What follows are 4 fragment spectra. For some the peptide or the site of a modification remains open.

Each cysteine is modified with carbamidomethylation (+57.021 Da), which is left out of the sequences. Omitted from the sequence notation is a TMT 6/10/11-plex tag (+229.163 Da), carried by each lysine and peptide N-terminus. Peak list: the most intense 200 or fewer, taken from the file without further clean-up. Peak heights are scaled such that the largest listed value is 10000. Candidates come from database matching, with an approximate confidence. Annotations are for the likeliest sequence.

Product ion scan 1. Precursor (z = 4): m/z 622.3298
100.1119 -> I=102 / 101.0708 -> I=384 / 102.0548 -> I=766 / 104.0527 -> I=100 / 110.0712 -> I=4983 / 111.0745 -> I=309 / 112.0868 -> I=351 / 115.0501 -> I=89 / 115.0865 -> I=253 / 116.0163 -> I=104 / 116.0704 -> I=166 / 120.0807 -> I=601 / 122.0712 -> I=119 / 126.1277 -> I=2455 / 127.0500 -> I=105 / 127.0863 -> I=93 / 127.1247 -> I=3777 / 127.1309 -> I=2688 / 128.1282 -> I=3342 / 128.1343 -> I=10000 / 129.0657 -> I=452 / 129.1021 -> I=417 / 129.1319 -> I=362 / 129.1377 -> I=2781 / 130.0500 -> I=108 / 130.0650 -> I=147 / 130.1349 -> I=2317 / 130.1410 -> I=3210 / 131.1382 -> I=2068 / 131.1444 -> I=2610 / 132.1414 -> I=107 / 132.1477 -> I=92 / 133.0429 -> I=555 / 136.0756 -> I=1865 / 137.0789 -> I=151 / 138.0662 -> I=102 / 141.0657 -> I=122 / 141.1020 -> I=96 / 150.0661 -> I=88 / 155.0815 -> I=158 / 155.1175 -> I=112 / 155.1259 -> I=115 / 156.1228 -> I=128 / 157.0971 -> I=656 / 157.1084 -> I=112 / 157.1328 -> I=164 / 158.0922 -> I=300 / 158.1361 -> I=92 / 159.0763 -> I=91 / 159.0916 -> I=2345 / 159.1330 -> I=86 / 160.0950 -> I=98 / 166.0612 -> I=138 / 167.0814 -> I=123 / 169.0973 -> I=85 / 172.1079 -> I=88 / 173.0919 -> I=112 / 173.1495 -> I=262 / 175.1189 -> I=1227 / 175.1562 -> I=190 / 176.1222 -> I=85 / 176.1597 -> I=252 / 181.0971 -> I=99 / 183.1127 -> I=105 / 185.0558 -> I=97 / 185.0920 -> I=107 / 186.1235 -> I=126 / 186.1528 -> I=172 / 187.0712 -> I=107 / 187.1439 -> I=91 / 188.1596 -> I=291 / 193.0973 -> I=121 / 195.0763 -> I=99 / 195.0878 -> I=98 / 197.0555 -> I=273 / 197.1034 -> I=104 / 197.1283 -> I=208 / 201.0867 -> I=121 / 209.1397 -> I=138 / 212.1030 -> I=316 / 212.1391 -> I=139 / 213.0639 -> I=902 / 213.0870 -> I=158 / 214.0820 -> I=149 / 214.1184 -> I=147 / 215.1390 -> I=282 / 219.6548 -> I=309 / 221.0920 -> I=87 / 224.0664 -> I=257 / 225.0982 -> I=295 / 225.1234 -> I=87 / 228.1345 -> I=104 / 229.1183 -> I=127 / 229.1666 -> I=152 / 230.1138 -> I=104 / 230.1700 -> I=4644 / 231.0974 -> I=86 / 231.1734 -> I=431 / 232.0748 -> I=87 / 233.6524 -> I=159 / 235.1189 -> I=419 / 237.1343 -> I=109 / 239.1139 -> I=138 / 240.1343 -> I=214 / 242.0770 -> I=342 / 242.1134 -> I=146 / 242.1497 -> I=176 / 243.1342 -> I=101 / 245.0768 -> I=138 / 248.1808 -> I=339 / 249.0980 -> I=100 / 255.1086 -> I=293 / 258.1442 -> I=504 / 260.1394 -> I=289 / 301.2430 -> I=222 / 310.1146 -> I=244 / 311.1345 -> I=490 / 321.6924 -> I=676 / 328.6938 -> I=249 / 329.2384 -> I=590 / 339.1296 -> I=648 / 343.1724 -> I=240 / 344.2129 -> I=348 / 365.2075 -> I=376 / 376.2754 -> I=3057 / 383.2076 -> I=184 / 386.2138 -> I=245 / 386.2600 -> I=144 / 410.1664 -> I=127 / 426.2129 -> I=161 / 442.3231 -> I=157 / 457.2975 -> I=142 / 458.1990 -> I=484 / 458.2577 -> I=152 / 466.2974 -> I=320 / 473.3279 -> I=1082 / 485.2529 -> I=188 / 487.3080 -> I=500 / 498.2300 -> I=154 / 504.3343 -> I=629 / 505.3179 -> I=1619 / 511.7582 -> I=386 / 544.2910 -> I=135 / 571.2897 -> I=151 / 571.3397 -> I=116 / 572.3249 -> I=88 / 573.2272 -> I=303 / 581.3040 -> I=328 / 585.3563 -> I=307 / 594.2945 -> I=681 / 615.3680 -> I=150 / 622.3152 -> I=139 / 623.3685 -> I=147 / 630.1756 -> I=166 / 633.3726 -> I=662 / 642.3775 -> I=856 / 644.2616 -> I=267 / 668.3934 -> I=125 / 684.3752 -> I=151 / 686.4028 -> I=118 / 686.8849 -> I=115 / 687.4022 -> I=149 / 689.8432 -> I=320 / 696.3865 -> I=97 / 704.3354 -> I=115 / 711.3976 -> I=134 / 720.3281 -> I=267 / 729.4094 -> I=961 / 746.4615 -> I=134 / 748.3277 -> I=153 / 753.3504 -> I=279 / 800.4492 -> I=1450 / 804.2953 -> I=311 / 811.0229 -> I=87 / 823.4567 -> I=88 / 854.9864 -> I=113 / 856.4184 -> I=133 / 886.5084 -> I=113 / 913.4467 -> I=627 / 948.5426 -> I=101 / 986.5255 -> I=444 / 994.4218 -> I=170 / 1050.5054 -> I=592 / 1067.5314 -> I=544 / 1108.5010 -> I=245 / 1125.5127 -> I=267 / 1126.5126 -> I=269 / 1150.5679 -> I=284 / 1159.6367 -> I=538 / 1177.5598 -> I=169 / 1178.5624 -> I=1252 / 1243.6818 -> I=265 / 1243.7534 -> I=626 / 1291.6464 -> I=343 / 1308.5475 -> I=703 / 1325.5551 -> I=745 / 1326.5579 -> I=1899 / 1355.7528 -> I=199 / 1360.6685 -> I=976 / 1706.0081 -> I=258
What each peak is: none made
Match: none found
Precursor neutral mass: 2485.290 Da

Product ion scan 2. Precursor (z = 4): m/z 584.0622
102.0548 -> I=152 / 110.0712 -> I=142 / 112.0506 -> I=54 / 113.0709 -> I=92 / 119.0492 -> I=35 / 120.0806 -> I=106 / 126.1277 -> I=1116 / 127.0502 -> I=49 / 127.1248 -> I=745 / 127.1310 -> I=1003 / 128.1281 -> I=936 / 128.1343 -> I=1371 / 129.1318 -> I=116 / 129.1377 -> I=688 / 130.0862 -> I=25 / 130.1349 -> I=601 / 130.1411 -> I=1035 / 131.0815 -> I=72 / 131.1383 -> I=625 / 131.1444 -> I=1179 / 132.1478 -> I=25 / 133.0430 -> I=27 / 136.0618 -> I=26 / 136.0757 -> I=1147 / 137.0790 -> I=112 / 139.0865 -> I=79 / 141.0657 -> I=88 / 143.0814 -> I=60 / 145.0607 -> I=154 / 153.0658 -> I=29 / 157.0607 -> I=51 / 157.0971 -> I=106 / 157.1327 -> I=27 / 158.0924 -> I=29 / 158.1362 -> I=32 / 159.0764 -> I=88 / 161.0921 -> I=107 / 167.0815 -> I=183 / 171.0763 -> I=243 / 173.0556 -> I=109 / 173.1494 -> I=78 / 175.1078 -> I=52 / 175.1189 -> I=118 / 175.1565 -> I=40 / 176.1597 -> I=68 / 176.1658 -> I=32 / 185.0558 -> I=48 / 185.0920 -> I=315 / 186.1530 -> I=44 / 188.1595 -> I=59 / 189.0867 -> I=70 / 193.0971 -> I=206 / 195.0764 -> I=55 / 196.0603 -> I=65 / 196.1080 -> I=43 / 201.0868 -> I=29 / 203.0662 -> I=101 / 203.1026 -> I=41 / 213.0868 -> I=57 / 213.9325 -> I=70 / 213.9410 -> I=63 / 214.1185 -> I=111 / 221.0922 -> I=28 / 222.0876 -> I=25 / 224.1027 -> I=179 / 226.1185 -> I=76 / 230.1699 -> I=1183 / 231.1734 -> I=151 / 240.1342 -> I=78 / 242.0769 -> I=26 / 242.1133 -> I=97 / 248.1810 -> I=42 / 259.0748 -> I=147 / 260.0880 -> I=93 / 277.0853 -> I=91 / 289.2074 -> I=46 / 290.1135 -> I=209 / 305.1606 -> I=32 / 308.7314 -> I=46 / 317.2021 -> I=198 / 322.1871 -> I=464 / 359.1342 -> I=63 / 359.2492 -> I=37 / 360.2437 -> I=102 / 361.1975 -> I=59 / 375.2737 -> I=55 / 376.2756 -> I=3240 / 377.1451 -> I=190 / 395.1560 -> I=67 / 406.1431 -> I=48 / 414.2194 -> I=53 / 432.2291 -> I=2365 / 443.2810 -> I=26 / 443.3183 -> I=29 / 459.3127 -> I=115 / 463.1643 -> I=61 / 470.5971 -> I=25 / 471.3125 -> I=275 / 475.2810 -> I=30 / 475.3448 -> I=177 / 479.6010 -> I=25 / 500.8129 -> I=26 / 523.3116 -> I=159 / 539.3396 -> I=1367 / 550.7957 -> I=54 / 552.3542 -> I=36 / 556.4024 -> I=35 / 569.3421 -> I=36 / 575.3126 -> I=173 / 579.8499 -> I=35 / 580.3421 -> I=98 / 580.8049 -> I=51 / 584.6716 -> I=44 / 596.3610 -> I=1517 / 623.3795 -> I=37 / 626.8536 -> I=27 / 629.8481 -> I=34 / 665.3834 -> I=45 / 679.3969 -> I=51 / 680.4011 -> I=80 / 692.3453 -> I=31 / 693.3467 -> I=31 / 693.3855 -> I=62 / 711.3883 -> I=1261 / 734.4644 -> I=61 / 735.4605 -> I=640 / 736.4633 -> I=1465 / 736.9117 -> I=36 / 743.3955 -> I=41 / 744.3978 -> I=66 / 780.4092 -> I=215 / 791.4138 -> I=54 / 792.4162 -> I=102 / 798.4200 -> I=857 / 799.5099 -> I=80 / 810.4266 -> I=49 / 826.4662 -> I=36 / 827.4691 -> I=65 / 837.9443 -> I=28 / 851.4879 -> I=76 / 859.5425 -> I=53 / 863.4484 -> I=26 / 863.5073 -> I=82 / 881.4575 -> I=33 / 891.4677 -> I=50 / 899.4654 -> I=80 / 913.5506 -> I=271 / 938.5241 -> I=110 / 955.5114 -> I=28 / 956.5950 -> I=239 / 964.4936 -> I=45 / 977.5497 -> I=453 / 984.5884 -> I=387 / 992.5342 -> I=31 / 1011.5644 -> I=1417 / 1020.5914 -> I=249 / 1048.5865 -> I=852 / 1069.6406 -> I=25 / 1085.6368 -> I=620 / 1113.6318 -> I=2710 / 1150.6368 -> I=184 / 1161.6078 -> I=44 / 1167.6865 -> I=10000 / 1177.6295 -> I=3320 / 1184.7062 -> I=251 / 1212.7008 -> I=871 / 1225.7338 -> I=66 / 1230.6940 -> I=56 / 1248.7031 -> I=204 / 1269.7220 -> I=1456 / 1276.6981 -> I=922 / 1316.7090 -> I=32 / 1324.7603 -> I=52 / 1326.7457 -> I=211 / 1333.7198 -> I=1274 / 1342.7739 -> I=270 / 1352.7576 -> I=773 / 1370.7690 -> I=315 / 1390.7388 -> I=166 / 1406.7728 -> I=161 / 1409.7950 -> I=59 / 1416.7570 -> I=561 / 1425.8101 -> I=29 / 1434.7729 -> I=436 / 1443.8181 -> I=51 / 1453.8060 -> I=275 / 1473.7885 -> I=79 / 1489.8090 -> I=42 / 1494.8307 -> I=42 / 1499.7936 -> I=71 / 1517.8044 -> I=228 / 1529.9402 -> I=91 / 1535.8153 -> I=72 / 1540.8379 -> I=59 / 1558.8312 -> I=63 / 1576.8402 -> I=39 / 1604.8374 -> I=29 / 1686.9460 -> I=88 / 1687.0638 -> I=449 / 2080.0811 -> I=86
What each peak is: none made
Match: unassigned
Precursor neutral mass: 2332.220 Da

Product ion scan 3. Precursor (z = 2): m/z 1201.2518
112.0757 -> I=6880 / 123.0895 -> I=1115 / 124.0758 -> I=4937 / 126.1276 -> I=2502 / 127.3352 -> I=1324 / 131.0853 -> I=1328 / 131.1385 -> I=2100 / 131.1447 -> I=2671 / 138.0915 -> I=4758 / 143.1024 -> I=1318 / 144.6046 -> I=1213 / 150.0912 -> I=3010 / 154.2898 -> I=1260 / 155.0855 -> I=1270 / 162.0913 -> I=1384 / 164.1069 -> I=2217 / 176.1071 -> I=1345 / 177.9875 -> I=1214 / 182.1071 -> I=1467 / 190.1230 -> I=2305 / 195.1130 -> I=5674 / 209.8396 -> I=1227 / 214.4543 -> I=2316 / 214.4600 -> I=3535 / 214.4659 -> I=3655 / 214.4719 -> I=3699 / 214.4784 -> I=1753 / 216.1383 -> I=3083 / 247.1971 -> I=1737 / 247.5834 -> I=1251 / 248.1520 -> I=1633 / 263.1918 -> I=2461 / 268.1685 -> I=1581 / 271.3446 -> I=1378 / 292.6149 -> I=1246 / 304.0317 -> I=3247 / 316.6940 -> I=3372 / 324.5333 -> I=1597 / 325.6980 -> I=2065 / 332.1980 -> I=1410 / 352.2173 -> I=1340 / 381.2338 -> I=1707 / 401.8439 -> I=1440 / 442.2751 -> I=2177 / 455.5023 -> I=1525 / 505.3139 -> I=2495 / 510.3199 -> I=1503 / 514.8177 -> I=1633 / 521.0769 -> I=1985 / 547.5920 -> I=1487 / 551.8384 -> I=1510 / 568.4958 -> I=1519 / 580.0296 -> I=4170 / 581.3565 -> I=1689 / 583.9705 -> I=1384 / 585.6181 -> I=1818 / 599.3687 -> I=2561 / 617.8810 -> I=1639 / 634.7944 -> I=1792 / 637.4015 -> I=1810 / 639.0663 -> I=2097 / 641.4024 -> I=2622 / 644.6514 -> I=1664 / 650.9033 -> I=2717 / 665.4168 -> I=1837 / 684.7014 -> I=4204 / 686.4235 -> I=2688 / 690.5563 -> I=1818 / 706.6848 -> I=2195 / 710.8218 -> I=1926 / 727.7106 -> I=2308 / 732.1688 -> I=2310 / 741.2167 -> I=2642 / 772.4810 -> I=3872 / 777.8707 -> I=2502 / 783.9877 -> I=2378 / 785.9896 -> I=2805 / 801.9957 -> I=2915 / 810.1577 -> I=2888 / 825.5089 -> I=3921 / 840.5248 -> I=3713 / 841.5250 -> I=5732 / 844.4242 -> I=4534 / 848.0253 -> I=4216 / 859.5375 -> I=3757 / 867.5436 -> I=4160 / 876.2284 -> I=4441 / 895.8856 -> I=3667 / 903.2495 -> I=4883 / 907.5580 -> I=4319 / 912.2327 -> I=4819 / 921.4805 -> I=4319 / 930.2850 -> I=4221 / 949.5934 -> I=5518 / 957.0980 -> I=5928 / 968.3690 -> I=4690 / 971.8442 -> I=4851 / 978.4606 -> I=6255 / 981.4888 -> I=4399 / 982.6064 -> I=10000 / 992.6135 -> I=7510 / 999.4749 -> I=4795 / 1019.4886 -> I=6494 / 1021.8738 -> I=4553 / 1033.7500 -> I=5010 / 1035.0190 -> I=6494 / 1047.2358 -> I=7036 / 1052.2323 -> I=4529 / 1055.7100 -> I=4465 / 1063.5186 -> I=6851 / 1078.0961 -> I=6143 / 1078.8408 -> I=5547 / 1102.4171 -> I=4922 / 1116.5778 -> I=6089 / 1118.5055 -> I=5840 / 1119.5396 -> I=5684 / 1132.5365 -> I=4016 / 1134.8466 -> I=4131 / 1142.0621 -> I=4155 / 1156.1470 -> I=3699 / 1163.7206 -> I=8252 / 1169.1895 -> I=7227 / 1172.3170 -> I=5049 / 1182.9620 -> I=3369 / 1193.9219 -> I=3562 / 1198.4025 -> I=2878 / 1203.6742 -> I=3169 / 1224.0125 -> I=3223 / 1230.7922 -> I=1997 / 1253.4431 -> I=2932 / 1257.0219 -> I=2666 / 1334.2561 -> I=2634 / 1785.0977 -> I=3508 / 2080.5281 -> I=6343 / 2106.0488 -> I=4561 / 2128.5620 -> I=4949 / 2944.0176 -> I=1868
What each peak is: none made
Match: unknown
Precursor neutral mass: 2400.489 Da

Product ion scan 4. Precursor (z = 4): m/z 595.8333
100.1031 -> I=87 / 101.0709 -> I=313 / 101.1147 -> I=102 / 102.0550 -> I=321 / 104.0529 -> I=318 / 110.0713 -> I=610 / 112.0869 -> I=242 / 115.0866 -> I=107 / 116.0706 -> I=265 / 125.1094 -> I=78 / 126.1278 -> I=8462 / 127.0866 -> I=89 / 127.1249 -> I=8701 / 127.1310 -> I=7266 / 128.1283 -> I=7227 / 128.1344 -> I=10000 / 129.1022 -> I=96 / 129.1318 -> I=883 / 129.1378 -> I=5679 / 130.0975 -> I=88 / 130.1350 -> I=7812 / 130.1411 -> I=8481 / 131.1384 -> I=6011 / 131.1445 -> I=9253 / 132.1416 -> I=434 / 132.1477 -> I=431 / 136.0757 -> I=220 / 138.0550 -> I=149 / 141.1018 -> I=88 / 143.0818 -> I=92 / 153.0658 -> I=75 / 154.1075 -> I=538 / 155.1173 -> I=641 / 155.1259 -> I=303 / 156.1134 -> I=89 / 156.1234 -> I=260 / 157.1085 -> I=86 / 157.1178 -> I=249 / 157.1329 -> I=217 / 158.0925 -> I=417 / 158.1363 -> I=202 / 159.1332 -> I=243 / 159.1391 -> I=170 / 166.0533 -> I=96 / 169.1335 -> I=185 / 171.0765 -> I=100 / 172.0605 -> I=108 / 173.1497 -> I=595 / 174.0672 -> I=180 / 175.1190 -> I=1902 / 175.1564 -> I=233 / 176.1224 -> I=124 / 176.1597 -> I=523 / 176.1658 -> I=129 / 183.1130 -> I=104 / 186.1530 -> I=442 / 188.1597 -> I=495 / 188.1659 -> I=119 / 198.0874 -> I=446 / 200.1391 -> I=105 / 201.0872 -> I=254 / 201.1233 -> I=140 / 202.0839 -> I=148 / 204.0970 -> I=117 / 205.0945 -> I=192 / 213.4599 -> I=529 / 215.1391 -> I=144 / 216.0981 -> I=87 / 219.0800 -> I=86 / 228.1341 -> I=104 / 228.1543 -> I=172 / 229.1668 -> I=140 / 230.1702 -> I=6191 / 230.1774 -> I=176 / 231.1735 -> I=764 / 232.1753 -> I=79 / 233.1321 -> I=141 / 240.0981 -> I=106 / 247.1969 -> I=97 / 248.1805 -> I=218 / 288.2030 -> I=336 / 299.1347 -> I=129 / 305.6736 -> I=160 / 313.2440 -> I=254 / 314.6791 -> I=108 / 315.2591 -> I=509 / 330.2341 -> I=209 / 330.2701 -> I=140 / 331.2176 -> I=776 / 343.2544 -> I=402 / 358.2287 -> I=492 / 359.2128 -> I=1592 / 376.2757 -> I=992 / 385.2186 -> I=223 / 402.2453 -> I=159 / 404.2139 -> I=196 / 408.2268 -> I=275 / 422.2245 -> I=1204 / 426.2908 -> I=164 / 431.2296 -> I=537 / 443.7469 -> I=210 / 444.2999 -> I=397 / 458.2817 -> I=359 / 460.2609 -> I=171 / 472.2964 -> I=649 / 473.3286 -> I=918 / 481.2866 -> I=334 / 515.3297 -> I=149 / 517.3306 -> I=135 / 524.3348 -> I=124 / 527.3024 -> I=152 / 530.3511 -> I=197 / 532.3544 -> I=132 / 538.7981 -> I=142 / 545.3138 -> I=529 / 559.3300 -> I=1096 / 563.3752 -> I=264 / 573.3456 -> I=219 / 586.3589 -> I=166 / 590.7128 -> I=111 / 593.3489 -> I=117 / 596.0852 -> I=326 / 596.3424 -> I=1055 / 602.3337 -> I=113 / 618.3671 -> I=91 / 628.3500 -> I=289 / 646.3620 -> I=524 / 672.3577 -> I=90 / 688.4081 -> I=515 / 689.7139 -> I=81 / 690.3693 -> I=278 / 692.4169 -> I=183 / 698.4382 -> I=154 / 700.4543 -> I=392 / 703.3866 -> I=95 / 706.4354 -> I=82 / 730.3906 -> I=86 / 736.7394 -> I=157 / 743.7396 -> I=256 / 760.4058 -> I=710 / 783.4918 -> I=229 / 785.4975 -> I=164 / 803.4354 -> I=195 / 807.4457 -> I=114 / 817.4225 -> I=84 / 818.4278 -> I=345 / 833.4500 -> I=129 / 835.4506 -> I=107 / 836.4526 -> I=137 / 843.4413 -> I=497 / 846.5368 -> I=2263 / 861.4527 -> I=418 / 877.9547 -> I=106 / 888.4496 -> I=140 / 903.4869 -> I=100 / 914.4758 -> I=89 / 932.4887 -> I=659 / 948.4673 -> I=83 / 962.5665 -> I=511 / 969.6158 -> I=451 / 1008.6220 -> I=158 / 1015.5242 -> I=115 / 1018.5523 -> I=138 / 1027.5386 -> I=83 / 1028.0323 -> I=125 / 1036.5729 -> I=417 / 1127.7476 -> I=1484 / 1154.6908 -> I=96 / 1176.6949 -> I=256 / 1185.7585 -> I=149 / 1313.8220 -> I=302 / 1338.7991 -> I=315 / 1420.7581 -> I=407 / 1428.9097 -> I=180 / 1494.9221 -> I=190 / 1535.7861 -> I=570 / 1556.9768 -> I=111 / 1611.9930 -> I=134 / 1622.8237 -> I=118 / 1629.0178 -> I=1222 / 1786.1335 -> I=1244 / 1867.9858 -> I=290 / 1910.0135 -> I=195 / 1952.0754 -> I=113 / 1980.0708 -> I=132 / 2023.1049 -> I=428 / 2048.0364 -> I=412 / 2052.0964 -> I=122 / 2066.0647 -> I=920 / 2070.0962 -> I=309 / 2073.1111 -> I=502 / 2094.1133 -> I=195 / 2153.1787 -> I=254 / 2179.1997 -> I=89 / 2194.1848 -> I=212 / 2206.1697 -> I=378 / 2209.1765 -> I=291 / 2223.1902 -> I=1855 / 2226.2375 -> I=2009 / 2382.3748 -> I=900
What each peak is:
128.1344: reporter
131.1445: reporter
127.1249: reporter
130.1411: reporter
126.1278: reporter
130.1350: reporter
127.1310: reporter
128.1283: reporter
230.1702: cleaved tag
131.1384: reporter
129.1378: reporter
846.5368: y5+
175.1190: y1+
359.2128: b1+
559.3300: b3+
129.1318: reporter
331.2176: a1+
231.1735: cleaved tag M+1
472.2964: b2+
132.1416: reporter M+1
132.1477: reporter M+1
158.0925: y1-NH3+
444.2999: a2+
818.4278: b5+
288.2030: y2+
481.2866: y6++
102.0550: imm(E)
104.0529: imm(M)
101.0709: imm(Q)
690.3693: b4+
112.0869: imm(R-NH3)
385.2186: y3-NH3+
402.2453: y3+
538.7981: y7++
176.1224: y1+ M+1
602.3337: int(KED)
672.3577: b4-H2O+
730.3906: int(QKED)
157.1085: y1-H2O+
232.1753: cleaved tag M+2
Match: EISMQKEDDSKNLR
Confidence in the match: secure
Mods: only the fixed ones
Backbone bonds with an ion: 11 of 13
Precursor neutral mass: 2379.304 Da

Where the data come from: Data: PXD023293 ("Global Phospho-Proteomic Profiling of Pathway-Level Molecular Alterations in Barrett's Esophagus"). The sample is from Homo sapiens. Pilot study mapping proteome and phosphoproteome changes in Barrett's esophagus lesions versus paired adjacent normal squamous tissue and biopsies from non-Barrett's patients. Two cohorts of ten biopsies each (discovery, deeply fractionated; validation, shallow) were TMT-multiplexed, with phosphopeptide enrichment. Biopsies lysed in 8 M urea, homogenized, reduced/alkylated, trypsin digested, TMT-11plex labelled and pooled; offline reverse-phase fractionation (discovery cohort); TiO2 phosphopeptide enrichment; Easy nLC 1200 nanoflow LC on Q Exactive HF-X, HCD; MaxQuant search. The enzyme used for digestion was trypsin. Instrument used: Q Exactive HF-X. Multiply charged fragments may be listed at their singly charged m/z, since the data were charge-deconvoluted.